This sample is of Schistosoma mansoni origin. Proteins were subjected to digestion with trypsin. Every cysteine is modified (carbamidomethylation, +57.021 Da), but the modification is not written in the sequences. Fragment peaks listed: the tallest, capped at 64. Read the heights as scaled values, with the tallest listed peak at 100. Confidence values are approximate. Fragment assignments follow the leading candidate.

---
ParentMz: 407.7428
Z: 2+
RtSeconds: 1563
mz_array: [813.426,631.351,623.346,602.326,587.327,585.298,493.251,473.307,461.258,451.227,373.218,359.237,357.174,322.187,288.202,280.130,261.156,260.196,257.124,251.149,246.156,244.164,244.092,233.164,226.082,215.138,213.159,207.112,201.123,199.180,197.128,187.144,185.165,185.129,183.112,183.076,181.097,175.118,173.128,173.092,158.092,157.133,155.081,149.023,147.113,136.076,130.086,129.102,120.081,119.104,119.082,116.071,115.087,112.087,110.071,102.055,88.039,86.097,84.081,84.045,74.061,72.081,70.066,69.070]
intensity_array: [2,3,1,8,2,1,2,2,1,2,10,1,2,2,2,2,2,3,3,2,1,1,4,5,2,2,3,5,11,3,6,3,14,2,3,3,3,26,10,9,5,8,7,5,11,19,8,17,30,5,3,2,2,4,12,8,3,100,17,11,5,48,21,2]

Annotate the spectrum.
y1 at 175.118, y2 at 246.156, y3 at 359.237, y5 at 602.326, b2 at 213.159, y1-NH3 at 158.092, y5-NH3 at 585.298, b6-NH3 at 623.346, a2 at 185.165, internal LA-CO at 157.133, internal LA at 185.129, internal NE-H2O at 226.082, internal NE at 244.092, internal INE at 357.174, imm. V at 72.081, imm. E-H2O at 84.045, imm. L/I at 86.097, imm. E at 102.055, imm. R-NH3 at 112.087

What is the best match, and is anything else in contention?
1. VINELAR (strong, 85%)

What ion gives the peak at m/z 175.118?
The m/z 175.118 peak is y1, meaning the last residue (R), charge 1+.

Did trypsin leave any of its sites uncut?
Missed sites: 0.